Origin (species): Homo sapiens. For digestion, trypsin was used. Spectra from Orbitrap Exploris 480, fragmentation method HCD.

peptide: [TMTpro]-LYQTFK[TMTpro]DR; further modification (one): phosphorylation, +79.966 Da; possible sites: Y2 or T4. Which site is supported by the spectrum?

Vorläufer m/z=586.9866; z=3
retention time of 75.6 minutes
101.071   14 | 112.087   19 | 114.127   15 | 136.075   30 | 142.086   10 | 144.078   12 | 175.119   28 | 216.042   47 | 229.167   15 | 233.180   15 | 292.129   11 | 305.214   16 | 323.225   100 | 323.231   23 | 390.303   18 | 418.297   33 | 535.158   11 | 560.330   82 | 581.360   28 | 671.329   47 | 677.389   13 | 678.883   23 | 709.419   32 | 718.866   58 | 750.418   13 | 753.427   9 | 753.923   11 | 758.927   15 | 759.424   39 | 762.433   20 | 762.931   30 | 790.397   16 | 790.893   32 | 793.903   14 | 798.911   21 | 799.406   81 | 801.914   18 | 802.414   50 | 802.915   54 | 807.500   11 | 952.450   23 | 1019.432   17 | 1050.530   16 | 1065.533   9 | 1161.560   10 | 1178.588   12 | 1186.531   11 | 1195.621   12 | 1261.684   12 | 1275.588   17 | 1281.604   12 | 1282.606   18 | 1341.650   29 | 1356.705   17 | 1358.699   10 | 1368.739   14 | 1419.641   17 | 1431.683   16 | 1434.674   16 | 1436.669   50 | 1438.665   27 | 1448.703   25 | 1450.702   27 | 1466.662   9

The site is T4: [TMTpro]-LYQT[Phospho]FK[TMTpro]DR. It is T4, and not Y2, that fits b2 at 581.360, b3 at 709.419 and y5 at 1050.530.

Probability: 0.98
Assignments:
y1	175.119
y5	1050.530
y6	1178.588
y7	1341.650
y7(2+)	671.329
b1	418.297
b2	581.360
b3	709.419
y6-NH3	1161.560
a1	390.303
immonium Q	101.071
immonium R-NH3	112.087
immonium Y	136.075
cleaved tag	305.214